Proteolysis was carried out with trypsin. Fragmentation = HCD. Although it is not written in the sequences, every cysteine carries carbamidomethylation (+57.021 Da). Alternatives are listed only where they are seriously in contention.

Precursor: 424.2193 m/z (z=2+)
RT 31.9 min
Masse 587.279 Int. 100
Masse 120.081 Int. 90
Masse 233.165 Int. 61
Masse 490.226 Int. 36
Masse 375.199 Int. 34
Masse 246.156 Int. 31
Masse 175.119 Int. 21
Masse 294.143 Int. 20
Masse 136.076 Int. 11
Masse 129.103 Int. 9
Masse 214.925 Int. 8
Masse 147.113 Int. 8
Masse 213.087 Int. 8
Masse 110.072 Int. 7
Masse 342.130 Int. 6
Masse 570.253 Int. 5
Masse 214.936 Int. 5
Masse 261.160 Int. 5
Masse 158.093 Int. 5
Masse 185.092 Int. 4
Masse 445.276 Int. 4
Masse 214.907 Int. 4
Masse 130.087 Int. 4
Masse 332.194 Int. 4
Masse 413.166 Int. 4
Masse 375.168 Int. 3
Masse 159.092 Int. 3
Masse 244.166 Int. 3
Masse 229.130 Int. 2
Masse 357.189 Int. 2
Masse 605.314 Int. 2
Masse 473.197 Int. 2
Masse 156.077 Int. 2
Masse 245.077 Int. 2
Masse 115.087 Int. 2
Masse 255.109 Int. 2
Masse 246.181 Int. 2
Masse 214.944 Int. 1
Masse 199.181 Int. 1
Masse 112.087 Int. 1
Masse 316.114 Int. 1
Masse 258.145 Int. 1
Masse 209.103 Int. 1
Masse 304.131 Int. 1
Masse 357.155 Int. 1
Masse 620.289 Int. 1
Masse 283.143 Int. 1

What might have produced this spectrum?
#1 FLPDEAR (probable)

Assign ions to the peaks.
587.279 -> y5; 120.081 -> imm(F); 233.165 -> a2; 490.226 -> y4; 375.199 -> y3; 246.156 -> y2; 175.119 -> y1; 294.143 -> y5++; 213.087 -> internal PD; 342.130 -> internal PDE; 570.253 -> y5-NH3; 261.160 -> b2; 158.093 -> y1-NH3; 185.092 -> internal PD-CO; 413.166 -> internal PDEA; 229.130 -> y2-NH3; 357.189 -> y3-H2O; 473.197 -> y4-NH3; 245.077 -> internal DE; 112.087 -> imm(R-NH3); 316.114 -> internal DEA

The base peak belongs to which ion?
Assignment for m/z 587.279: y5, i.e. the last 5 residues (PDEAR), charge 1+.